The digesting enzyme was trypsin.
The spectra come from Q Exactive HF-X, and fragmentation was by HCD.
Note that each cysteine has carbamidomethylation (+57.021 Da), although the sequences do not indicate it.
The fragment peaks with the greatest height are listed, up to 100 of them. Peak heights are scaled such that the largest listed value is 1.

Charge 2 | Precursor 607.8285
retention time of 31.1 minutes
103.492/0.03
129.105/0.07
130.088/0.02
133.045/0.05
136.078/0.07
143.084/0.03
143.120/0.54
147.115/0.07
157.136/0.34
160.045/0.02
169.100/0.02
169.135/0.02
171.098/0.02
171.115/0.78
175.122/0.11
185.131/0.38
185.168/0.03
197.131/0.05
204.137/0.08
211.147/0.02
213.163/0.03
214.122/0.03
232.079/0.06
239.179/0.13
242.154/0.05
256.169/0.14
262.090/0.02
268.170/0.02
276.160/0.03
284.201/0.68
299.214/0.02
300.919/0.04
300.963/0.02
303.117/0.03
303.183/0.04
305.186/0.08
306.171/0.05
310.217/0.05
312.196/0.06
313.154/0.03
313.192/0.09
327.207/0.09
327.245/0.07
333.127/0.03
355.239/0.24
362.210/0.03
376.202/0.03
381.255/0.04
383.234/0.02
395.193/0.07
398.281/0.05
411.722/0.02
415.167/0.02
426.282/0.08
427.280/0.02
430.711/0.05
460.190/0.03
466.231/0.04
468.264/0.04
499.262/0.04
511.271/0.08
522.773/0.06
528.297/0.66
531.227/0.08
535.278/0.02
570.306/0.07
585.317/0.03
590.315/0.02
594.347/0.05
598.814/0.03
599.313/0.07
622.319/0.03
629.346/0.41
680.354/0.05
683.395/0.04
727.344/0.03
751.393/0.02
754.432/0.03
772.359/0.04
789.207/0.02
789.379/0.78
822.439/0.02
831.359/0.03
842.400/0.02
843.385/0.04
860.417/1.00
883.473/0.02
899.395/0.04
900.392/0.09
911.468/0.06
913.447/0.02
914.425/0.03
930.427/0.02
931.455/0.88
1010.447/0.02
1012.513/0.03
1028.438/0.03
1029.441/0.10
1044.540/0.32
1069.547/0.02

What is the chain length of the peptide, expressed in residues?
A total of 11 residues.

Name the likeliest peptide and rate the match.
AVLAACTPQQR
Chance of being right: 0.99

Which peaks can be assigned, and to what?
immonium C(cam) 133.045
int. AA 143.084
a2+ 143.120
int. LA-CO 157.136
b2+ 171.115
y1+ 175.122
int. LA 185.131
int. VL-CO 185.168
int. VL 213.163
int. AC 232.079
int. LAA 256.169
int. CT 262.090
b3+ 284.201
int. AAC 303.117
y2+ 303.183
y5-H2O++ 306.171
a4+ 327.245
int. ACT 333.127
b4+ 355.239
y6++ 395.193
a5+ 398.281
b5+ 426.282
y7++ 430.711
y8++ 466.231
y4-NH3+ 511.271
y9++ 522.773
y4+ 528.297
precursor-NH3++ 599.313
y5+ 629.346
y6-NH3+ 772.359
y6+ 789.379
y7-H2O+ 842.400
y7-NH3+ 843.385
y7+ 860.417
y8-H2O+ 913.447
y8-NH3+ 914.425
y8+ 931.455
y9+ 1044.540

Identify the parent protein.
ADP-dependent (S)-NAD(P)H-hydrate dehydratase (nnrD, A0AAW8RDM8, Carnobacterium divergens), residues 114 to 124.

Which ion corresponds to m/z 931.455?
m/z 931.455: y8+, the last 8 residues (AACTPQQR), charge 1+.

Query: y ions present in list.
y1, y2, y4, y5, y6, y7, y8 and y9.

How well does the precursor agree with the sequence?
By calculation the m/z is 607.8191, which means an error of +15.4 ppm.